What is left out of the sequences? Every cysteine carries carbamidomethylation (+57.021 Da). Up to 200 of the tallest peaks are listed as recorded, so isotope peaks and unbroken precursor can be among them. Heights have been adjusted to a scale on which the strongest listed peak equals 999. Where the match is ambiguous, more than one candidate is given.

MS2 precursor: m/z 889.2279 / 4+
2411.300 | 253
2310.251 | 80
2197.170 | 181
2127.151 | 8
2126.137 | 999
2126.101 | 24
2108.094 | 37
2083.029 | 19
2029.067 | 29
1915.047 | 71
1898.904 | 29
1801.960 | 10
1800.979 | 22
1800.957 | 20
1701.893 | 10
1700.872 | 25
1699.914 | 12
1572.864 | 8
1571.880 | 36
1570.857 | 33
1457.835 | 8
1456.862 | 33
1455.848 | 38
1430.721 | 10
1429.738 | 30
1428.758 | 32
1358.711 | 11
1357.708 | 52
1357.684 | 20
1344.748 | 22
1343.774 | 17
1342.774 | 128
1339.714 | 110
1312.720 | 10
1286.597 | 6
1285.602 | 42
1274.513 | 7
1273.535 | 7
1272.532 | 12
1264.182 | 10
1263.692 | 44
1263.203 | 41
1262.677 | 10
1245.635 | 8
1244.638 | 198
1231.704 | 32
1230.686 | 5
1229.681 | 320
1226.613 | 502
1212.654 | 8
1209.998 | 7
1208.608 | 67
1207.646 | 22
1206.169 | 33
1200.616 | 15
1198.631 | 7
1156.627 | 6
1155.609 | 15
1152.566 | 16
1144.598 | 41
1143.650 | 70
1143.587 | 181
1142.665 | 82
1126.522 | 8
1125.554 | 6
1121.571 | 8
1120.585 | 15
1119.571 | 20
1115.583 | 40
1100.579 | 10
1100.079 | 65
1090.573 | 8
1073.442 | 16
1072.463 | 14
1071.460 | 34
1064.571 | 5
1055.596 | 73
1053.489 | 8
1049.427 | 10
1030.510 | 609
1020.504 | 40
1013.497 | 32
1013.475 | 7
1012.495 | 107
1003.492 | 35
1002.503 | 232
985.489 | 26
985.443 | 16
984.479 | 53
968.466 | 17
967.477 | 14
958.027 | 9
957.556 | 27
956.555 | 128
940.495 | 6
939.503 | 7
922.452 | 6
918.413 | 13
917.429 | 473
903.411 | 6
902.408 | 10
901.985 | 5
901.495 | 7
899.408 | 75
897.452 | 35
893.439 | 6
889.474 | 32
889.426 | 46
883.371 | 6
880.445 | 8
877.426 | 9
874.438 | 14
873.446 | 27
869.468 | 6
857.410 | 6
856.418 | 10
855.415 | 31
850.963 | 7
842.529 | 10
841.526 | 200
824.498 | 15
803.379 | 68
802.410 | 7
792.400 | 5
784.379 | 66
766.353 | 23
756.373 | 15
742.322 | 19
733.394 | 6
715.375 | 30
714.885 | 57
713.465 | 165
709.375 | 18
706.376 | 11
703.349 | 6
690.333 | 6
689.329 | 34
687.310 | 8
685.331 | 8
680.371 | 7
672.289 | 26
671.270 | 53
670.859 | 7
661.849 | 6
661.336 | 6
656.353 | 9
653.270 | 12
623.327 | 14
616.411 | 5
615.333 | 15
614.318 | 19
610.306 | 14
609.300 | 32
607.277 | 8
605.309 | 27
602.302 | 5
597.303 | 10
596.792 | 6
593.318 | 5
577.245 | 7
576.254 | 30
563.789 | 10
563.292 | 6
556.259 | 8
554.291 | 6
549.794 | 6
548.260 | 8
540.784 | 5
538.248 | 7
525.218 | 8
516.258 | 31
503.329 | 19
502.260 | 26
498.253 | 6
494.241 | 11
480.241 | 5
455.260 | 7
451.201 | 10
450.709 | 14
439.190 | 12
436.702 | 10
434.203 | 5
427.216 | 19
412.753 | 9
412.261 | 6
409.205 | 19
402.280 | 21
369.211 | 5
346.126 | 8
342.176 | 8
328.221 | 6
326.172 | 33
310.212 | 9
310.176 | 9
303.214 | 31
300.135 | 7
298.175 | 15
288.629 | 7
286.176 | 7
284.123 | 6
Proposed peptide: HTAEHLNNLITLAPDLTEDLLSSVDQPLTVKR
Assignment confidence: 0.99
Modified residues: none; Theoretical neutral mass: 3552.8788 Da; Share of listed intensity explained: 71%; Source protein: F-actin-capping protein subunit beta (SMACR_05175, A0A8S8ZTX3); Location: 21-52; Species: Sordaria macrospora; Residues the ladder does not order: H1-E4, D15-L16, S23-V24, K31-R32
Ion assignments:
y(2): 303.214
y(3): 402.280
y(4): 503.329
y(5): 616.411
y(6): 713.465
y(7): 841.526
y(8): 956.555
y(10): 1142.665
y(11): 1229.681
y(11)^2: 615.333
y(12): 1342.774
y(13): 1455.848
y(14): 1570.857
y(15): 1699.914
y(16): 1800.979
y(18): 2029.067
y(19): 2126.137
y(19)^3: 709.375
y(20): 2197.170
y(21): 2310.251
y(21)^2: 1155.609
y(22): 2411.300
y(22)^2: 1206.169
y(23)^2: 1262.677
b(4): 439.190
b(5): 576.254
b(5)^2: 288.629
b(6): 689.329
b(7): 803.379
b(8): 917.429
b(9): 1030.510
b(10): 1143.587
b(11): 1244.638
b(12): 1357.708
b(13): 1428.758
b(13)^2: 714.885
y(7)-NH3: 824.498
y(7)-H2O^2: 412.261
y(7)-NH3^2: 412.753
y(11)-NH3: 1212.654
y(19)-H2O: 2108.094
y(20)-NH3^2: 1090.573
b(8)-H2O: 899.408
b(8)-NH3^2: 450.709
b(9)-H2O: 1012.495
b(9)-NH3: 1013.475
b(10)-H2O^2: 563.292
b(10)-NH3^2: 563.789
b(11)-H2O: 1226.613
b(11)-NH3^2: 614.318
b(12)-H2O: 1339.714
b(12)-NH3^2: 670.859
b(13)-NH3^2: 706.376
a(5): 548.260
a(6): 661.336
a(8): 889.426
internal APD: 284.123
internal TLA: 286.176
internal LIT-H2O: 310.212
internal PDL: 326.172
internal LIT: 328.221
internal LNN: 342.176
internal TED: 346.126
internal PDLT: 427.216
internal LNNL: 455.260
internal PDLTE: 556.259
b(6) iso1: 690.333
y(7) iso1: 842.529
y(8) iso1: 957.556
b(9)-H2O iso1: 1013.497
b(10) iso1: 1144.598
y(11) iso1: 1230.686
b(11) iso1: 1245.635
y(12) iso1: 1343.774
b(12) iso1: 1358.711
y(13) iso1: 1456.862
y(19) iso1: 2127.151

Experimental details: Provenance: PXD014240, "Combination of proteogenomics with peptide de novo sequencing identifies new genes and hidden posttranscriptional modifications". The biological material was derived from Sordaria macrospora. Protease for the digest: trypsin.